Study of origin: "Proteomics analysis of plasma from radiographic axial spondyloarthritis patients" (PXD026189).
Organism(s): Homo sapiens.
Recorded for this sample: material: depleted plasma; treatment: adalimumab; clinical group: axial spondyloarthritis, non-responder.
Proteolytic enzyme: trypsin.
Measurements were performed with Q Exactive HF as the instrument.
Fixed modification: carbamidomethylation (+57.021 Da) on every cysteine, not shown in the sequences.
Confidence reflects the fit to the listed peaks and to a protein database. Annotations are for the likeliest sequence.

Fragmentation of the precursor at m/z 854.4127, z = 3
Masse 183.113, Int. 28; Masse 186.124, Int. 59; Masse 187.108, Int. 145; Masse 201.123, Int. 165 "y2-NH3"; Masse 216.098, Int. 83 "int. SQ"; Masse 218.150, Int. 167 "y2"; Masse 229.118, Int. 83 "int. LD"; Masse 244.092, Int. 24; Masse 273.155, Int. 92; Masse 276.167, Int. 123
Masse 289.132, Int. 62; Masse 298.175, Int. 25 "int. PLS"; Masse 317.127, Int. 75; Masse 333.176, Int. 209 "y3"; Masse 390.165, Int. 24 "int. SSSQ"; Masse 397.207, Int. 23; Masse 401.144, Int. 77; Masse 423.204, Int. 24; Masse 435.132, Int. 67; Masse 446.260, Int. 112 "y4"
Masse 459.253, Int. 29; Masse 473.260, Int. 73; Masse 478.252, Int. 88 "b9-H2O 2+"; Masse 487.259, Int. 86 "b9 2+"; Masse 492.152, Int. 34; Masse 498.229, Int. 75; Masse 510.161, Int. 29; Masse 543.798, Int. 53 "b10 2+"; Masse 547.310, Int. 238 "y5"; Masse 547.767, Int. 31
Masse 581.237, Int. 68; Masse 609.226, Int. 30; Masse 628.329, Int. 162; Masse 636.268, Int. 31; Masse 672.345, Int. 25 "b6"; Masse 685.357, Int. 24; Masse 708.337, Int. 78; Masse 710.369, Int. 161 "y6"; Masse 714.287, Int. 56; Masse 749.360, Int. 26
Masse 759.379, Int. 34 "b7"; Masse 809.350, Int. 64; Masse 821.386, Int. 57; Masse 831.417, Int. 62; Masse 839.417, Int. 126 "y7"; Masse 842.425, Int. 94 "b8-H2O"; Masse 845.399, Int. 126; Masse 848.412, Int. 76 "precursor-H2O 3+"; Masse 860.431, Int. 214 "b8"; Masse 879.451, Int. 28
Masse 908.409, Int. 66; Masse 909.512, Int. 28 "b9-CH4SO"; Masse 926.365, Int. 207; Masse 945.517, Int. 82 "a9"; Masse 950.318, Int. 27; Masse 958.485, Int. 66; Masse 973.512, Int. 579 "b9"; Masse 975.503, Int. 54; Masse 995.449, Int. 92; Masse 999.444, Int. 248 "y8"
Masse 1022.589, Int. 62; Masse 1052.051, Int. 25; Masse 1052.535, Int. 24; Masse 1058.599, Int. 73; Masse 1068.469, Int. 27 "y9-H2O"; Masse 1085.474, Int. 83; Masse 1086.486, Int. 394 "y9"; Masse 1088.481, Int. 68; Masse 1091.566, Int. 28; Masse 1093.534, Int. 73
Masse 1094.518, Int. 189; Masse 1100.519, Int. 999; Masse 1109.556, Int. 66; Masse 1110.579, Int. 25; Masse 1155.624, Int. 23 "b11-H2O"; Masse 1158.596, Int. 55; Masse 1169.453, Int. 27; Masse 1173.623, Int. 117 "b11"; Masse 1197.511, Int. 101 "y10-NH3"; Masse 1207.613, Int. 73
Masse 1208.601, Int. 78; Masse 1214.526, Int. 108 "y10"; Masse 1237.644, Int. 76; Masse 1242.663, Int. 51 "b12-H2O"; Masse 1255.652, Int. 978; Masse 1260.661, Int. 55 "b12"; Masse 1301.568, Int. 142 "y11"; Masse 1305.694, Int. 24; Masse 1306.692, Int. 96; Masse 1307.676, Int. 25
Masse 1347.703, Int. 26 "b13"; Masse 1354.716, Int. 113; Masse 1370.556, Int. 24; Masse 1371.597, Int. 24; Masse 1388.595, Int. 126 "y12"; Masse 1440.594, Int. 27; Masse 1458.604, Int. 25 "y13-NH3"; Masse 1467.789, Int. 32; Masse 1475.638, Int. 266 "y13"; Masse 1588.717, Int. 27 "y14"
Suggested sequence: GM[Oxidation]TRPLSTLISSSQSCQ[Deamidated]YTLDAK
Posterior probability: 95%
Chemical formula: C106H177N29O40S2
Calculated mass: 2560.2149 Da
Explained intensity: 44%
Bond coverage: 16 of 22
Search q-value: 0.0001
Species: Homo sapiens
Observed mass: 2560.216 Da